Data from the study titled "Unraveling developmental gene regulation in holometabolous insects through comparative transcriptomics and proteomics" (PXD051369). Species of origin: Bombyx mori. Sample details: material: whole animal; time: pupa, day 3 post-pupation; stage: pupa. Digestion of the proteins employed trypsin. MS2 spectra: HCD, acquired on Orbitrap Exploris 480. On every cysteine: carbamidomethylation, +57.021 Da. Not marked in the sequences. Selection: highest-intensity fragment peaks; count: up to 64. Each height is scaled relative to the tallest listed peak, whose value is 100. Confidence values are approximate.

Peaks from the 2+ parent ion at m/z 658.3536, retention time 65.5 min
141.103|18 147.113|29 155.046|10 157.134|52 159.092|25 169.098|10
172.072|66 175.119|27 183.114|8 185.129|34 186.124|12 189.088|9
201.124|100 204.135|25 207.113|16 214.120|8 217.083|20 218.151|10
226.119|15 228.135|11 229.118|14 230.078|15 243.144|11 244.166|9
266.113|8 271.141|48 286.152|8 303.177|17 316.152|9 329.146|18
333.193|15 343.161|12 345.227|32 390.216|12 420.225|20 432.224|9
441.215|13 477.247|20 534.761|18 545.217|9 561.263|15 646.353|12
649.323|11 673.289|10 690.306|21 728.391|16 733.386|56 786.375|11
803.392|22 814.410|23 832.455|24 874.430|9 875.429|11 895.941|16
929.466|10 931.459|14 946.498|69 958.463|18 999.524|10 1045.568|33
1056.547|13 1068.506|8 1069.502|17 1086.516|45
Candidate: GNVVNVSSVN(deam)GIR
ID confidence: highly likely, 95%
Mods: deamidation on N10
Chemical formula: C54H94N18O20
Share of listed intensity explained: 30%
Backbone bonds with an ion: 8 of 12
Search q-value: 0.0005
Order not fixed by the main ion series: G1-N2, S8-N10, G11-I12
Assigned peaks:
141.103|18 [?] 147.113|29 [?] 155.046|10 [b(2)-NH3] 157.134|52 [?] 159.092|25 [?] 169.098|10 [?]
172.072|66 [b(2)] 175.119|27 [y(1)] 183.114|8 [?] 185.129|34 [?] 186.124|12 [?] 189.088|9 [?]
201.124|100 [?] 204.135|25 [?] 207.113|16 [?] 214.120|8 [?] 217.083|20 [?] 218.151|10 [?]
226.119|15 [?] 228.135|11 [?] 229.118|14 [?] 230.078|15 [?] 243.144|11 [a(3)] 244.166|9 [?]
266.113|8 [?] 271.141|48 [b(3)] 286.152|8 [?] 303.177|17 [?] 316.152|9 [?] 329.146|18 [?]
333.193|15 [?] 343.161|12 [?] 345.227|32 [y(3)] 390.216|12 [?] 420.225|20 [?] 432.224|9 [?]
441.215|13 [?] 477.247|20 [?] 534.761|18 [?] 545.217|9 [?] 561.263|15 [?] 646.353|12 [y(6)]
649.323|11 [?] 673.289|10 [?] 690.306|21 [?] 728.391|16 [?] 733.386|56 [y(7)] 786.375|11 [?]
803.392|22 [?] 814.410|23 [?] 832.455|24 [y(8)] 874.430|9 [?] 875.429|11 [?] 895.941|16 [?]
929.466|10 [y(9)-NH3] 931.459|14 [?] 946.498|69 [y(9)] 958.463|18 [?] 999.524|10 [?] 1045.568|33 [y(10)]
1056.547|13 [?] 1068.506|8 [?] 1069.502|17 [?] 1086.516|45 [?]